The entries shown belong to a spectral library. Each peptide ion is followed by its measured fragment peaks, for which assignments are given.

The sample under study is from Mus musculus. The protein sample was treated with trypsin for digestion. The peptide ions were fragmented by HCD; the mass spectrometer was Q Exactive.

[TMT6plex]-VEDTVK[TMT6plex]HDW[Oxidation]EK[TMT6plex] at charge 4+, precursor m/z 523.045
102.055,"4"[imm. E] 110.072,"51"[imm. H] 123.117,"2" 156.123,"2"
158.118,"4" 158.136,"3" 173.129,"3" 173.150,"4"
175.087,"8" 175.119,"8" 176.160,"3" 181.108,"3"
186.154,"3" 188.160,"5" 202.107,"8" 229.167,"3"
230.170,"100"[whole tag] 234.168,"4" 235.083,"2" 242.187,"3"
248.166,"2" 248.181,"6" 253.093,"10" 290.114,"3"
299.192,"4" 301.082,"4" 301.244,"7"[a(1)] 305.678,"2"
313.244,"5" 318.108,"2" 324.217,"4" 329.239,"9"[b(1)]
331.218,"4" 345.195,"4"[y(3)-H2O^2+] 345.223,"3" 358.201,"3"
359.213,"7" 366.881,"3" 367.208,"5" 376.276,"40"[y(1)]
379.723,"4" 386.260,"6" 401.887,"4" 414.219,"3"
415.214,"4" 415.715,"20" 417.213,"9" 423.697,"2"
430.251,"12" 443.570,"3" 458.282,"8"[b(2)] 461.596,"6"[b(8)^3+]
461.930,"7"[b(8)^3+ isotope] 467.329,"5" 475.342,"3" 486.583,"5"
487.309,"7"[y(2)-H2O] 504.038,"8" 504.291,"5" 505.319,"25"[y(2)]
508.541,"17" 508.792,"8" 518.794,"2" 520.037,"3"
524.791,"3" 524.825,"14" 524.957,"6" 544.293,"4"
551.848,"13" 556.841,"3"[b(6)-H2O^2+] 558.316,"3" 558.381,"4"[internal-TVK[TMT6plex]]
558.634,"2" 565.845,"34"[b(6)^2+] 572.304,"2" 573.309,"37"[b(3)]
610.352,"6"[internal-K[TMT6plex]HD] 619.341,"3" 620.009,"5" 620.384,"3"
625.010,"4" 625.343,"8" 630.331,"3" 634.376,"2"[b(7)^2+]
643.335,"2" 645.685,"2" 656.344,"5"[b(4)-H2O] 658.874,"4"[y(6)^2+]
674.356,"16"[b(4)] 689.380,"3"[y(3)-H2O] 691.889,"4"[b(8)^2+] 692.390,"6"[b(8)^2+ isotope]
707.393,"19"[y(3)] 743.442,"13" 773.425,"4"[b(5)] 790.452,"5"
822.419,"11"[y(4)] 874.518,"3" 875.522,"4" 877.528,"2"
Match confidence: 90%

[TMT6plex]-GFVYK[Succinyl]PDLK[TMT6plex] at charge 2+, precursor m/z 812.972
101.072,"5" 102.056,"4" 110.072,"16" 114.103,"2"
116.071,"2" 119.049,"2" 120.081,"10"[imm. F] 124.087,"3"
136.076,"23"[imm. Y] 141.066,"3" 143.118,"4" 145.061,"8"
155.118,"2" 157.133,"3" 159.077,"4" 159.133,"2"
167.082,"7" 171.113,"2" 173.150,"4" 175.119,"8"
175.156,"4" 176.160,"5" 183.113,"2" 183.150,"10"
184.097,"4" 185.092,"5" 185.165,"5" 186.153,"8"
188.160,"9" 197.129,"3" 201.124,"3" 203.103,"3"
210.088,"17" 211.145,"6" 213.087,"7" 213.160,"3"
224.103,"5" 227.103,"3" 228.098,"10" 229.119,"2"
230.171,"100"[whole tag] 235.119,"6" 239.114,"3" 242.114,"7"
242.150,"2" 245.181,"3" 248.181,"6" 259.197,"5"[a(1)]
267.109,"9" 272.161,"3" 285.120,"34" 287.192,"17"[b(1)]
293.185,"4" 303.130,"20" 309.192,"3" 313.244,"3"
315.261,"4" 343.254,"4" 350.135,"3" 376.276,"40"[y(1)]
386.261,"2" 388.219,"2" 406.266,"21"[a(2)] 416.214,"7"
434.261,"36"[b(2)] 442.277,"4" 458.281,"7" 463.309,"4"
467.968,"4" 468.302,"13" 468.636,"9" 475.345,"2"
489.361,"61"[y(2)] 505.336,"11"[a(3)] 529.003,"3" 533.329,"29"[b(3)]
535.007,"2" 546.321,"3" 559.330,"2" 586.379,"3"[y(3)-H2O]
587.325,"3" 604.387,"4"[y(3)] 668.397,"6"[a(4)] 676.390,"14"
696.393,"16"[b(4)] 701.441,"39"[y(4)] 713.419,"14" 758.418,"3"
762.965,"8" 792.999,"2" 802.005,"2" 824.492,"6"
866.034,"3" 896.509,"6"[a(5)] 924.505,"13"[b(5)] 929.548,"4"[y(5)]
1036.574,"2" 1136.584,"3"[b(7)] 1466.788,"2" 1469.802,"3"
Match confidence: 90%